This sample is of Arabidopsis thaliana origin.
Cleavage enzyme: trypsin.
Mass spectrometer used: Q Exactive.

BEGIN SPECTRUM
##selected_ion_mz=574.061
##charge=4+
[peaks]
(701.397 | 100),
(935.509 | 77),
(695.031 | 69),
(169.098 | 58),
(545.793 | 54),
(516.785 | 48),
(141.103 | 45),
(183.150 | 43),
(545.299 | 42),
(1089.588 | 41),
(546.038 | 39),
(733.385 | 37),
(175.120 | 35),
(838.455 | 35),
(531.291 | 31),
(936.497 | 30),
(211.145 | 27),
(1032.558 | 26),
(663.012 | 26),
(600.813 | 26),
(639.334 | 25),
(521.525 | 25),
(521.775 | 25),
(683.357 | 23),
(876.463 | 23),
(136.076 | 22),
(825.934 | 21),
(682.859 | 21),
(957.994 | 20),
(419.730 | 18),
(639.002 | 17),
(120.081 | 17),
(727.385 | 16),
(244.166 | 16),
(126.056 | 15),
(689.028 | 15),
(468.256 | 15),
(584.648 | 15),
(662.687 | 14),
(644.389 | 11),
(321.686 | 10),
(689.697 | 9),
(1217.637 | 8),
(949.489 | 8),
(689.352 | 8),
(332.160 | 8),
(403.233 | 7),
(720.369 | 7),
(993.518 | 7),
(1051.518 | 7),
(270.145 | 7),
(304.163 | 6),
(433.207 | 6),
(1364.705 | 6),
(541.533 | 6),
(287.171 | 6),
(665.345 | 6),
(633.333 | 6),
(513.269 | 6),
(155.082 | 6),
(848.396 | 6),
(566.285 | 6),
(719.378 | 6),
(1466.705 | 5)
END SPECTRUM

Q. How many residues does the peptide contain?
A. Length: 20 residues.

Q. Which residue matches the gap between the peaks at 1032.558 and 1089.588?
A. Spacing 57.030 -> glycine (G), residue mass 57.021.

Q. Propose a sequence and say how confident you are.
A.
1. IPPAYTK(cam)TFQGPPHGIQVER	90%

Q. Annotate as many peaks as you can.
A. 701.397 y(6); 935.509 y(8); 695.031 y(18)³⁺; 169.098 int. PA; 545.793 y(19)⁴⁺; 516.785 y(9)²⁺; 141.103 int. PA-CO; 183.150 a(2); 545.299 y(10)²⁺; 1089.588 y(10); 733.385 y(13)²⁺; 175.120 y(1); 838.455 y(7); 531.291 y(4); 211.145 b(2); 1032.558 y(9); 600.813 y(11)-NH3²⁺; 639.334 y(16)³⁺ iso1; 521.525 y(18)⁴⁺; 521.775 y(18)⁴⁺ iso1; 683.357 y(12)²⁺ iso1; 876.463 y(15)²⁺; 136.076 Y immonium; 825.934 y(14)²⁺; 682.859 y(12)²⁺; 957.994 y(16)²⁺; 419.730 y(7)²⁺; 639.002 y(16)³⁺; 120.081 F immonium; 727.385 y(19)³⁺; 468.256 y(8)²⁺; 584.648 y(15)³⁺; 662.687 y(17)³⁺; 1217.637 y(11); 949.489 y(16)-NH3²⁺; 332.160 int. PAY; 403.233 y(3); 993.518 y(17)²⁺; 304.163 y(2); 433.207 int. PAYT; 1364.705 y(12); 287.171 int. TK(cam); 155.082 int. GP; 719.378 b(13)-H2O²⁺